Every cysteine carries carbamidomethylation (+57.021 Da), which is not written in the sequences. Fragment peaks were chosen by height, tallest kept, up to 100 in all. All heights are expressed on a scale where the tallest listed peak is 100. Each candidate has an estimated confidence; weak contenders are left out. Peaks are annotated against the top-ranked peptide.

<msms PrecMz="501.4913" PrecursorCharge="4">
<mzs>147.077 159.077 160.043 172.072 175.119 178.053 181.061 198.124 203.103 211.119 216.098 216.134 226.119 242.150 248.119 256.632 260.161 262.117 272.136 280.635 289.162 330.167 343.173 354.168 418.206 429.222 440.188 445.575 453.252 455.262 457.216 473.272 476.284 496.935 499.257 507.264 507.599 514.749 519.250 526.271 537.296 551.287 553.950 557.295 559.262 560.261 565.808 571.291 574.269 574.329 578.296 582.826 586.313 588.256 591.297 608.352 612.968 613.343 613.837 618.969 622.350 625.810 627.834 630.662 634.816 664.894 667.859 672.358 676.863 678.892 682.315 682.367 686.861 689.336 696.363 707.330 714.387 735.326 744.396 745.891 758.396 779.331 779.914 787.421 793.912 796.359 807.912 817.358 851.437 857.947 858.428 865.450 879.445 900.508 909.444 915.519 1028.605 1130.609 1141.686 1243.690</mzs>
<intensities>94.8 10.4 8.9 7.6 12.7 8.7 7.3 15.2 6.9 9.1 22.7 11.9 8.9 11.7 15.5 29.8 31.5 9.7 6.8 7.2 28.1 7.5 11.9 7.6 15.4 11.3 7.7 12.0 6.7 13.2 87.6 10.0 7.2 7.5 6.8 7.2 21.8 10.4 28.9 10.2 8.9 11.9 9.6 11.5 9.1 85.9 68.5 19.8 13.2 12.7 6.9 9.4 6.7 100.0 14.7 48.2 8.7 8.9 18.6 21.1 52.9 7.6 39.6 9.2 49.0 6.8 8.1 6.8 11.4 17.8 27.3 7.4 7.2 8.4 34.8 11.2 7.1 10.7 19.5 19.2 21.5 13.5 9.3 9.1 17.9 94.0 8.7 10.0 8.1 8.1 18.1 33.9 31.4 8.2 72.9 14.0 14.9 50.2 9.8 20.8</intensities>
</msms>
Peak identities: y(1) = 175.119, b(2)-NH3 = 211.119, y(2)-NH3 = 272.136, y(2) = 289.162, b(3) = 343.173, y(3) = 418.206, a(4) = 429.222, b(8)++ = 440.188, b(4) = 457.216, y(4) = 519.250, a(5) = 560.261, b(5) = 588.256, y(10)++ = 591.297, y(11)-H2O++ = 625.810, y(11)++ = 634.816, y(5) = 682.315, a(6) = 707.330, b(6) = 735.326, y(6)-NH3 = 779.331, y(6) = 796.359, y(7) = 909.444
Candidate sequences:
* ARDNMFSGSKINYTENR	very high
Modified residues: none | Elemental formula: C83H131N27O29S | Explained intensity: 36% | Bonds covered: 13 of 16 | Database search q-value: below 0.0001 | Source protein: Glucose-6-phosphate isomerase (Gpi, P06745) | Residues the ladder does not order: A1-D3, S9-K10

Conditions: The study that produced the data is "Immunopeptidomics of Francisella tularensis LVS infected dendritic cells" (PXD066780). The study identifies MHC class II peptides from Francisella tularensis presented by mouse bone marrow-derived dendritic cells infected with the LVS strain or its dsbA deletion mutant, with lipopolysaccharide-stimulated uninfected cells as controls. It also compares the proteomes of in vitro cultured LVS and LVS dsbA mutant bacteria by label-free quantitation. The peptides were analyzed without enzymatic digestion. Measured on Q Exactive.